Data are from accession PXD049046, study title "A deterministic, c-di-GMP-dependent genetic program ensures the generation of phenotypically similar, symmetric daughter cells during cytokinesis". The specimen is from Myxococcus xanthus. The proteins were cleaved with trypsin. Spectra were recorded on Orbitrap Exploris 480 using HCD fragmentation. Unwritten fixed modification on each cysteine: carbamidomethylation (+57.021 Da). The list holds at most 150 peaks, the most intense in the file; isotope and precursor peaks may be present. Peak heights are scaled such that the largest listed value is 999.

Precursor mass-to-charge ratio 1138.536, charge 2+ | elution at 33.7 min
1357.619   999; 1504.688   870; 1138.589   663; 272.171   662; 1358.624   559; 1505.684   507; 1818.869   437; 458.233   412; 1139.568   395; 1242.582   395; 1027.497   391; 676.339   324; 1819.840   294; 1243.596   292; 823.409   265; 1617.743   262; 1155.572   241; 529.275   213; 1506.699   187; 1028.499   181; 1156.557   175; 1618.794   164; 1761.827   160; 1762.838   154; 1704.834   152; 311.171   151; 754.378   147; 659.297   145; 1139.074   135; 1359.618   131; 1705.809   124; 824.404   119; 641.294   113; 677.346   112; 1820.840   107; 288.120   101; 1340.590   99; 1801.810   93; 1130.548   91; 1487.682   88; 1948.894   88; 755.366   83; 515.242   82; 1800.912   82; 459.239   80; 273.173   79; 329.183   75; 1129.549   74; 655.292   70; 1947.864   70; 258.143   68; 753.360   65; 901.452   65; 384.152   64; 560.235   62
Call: AVSAEGGSLFN(deam)SQGFFFAGEPR, probability 98%
Modifications: deamidation on N11; Formula: C103H146N26O33; Calculated mass: 2275.0546 Da; Share of listed intensity explained: 77%; Cleavages seen: 16 of 21; Source protein: Lipoprotein (MXAN_0522, Q1DEY2); Protein positions: 358-379; Order not fixed by the main ion series: A1-S3, G14-F15, G19-E20, P21-R22
Peak identities:
ion	m/z
b3	258.14
y2	272.17
y2 isotope	273.17
int. SAE	288.12
b4-H2O	311.17
b4	329.18
b5	458.23
b5 isotope	459.24
b6	515.24
y5	529.28
b8-H2O	641.29
b8	659.30
y6	676.34
y6 isotope	677.35
b9-H2O	754.38
y7	823.41
b10-H2O	901.45
y9	1027.50
y9 isotope	1028.50
p-H2O^2	1129.55
y10	1155.57
y11	1242.58
y11 isotope	1243.60
y12-NH3	1340.59
y12	1357.62
y12 isotope	1358.62
y12 2nd isotope	1359.62
y13-NH3	1487.68
y13	1504.69
y13 isotope	1505.68
y13 2nd isotope	1506.70
y14	1617.74
y15	1704.83
y16	1761.83
y16 isotope	1762.84
b18-NH3	1801.81
b18	1818.87
y18	1947.86